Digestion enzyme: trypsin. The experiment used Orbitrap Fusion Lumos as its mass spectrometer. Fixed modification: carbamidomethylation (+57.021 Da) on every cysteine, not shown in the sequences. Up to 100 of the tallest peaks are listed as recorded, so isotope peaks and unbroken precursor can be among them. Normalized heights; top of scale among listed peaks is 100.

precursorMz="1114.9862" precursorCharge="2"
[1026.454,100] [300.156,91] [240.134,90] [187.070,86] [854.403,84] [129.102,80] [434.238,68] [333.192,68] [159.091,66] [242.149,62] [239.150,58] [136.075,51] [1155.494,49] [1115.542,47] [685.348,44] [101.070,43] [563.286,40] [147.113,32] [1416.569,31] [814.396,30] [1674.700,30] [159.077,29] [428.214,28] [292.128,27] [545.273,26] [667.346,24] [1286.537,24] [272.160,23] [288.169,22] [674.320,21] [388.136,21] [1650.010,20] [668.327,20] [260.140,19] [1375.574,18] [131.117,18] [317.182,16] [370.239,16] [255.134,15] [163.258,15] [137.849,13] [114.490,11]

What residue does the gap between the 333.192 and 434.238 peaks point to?
The gap amounts to 101.046; the matching residue is threonine (T) at residue mass 101.048.

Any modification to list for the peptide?
No, there is none to report.

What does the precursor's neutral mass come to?
2227.958 Da; that is (m/z − 1.00728) times 2.

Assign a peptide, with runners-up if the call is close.
1. DALQKEEEMEGDYQETWK | 0.99

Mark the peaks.
- y1, 147.113
- y2, 333.192
- y3, 434.238
- y4, 563.286
- y6, 854.403
- y8, 1026.454
- y9, 1155.494
- y10, 1286.537
- b2, 187.070
- b3, 300.156
- b4, 428.214
- b6, 685.348
- b7, 814.396
- b12, 1375.574
- y1-H2O, 129.102
- y4-H2O, 545.273
- y5-NH3, 674.320
- b6-H2O, 667.346
- b6-NH3, 668.327
- a2, 159.077
- a3, 272.160
- int(LQ), 242.149
- int(YQ), 292.128
- int(EEE), 388.136
- Imm-Q, 101.070
- Imm-Y, 136.075
- Imm-W, 159.091

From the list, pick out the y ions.
y1, y2, y3, y4, y6, y8, y9 and y10.

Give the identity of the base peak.
At m/z 1026.454: y8, corresponding to the last 8 residues (GDYQETWK), charge 1+.